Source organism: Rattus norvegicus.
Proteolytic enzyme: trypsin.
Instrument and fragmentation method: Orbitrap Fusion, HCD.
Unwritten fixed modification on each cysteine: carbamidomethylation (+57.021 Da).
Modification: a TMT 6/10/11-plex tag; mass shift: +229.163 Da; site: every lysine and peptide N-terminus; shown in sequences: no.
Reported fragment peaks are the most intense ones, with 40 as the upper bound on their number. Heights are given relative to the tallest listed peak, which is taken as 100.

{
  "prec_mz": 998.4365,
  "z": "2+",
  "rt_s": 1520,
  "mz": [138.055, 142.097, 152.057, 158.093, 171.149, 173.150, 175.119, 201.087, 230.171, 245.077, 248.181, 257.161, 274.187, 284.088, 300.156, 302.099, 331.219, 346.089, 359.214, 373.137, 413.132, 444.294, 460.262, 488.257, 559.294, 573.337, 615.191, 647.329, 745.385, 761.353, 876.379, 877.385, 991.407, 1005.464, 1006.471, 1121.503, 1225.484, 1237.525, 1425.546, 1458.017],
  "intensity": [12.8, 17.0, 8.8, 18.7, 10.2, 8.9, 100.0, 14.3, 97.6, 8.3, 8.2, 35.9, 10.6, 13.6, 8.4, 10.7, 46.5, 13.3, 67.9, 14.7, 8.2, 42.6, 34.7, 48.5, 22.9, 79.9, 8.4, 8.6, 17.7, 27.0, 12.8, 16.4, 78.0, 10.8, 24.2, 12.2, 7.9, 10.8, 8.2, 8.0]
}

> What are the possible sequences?
EEASDDDMEGDEAVVR, probability 0.99

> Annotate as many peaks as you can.
158.09 → y1-NH3
175.12 → y1
201.09 → EA internal
230.17 → whole tag
245.08 → DE internal
257.16 → y2-NH3
274.19 → y2
284.09 → EGD-H2O internal
300.16 → EAV internal
302.10 → EGD internal
331.22 → a1
346.09 → DDD internal
359.21 → b1
373.14 → GDEA internal
444.29 → y4
460.26 → a2
488.26 → b2
559.29 → b3
573.34 → y5
745.39 → y7
761.35 → b5
876.38 → b6
991.41 → b7
1005.46 → y9

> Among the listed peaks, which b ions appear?
b1, b2, b3, b5, b6 and b7.

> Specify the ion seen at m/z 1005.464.
The ion observed at m/z 1005.464 is y9. It represents the last 9 residues (MEGDEAVVR), charge 1+.

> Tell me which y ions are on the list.
y1, y2, y4, y5, y7 and y9.

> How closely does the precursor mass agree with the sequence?
Computed m/z 998.4362, giving +0.3 ppm error.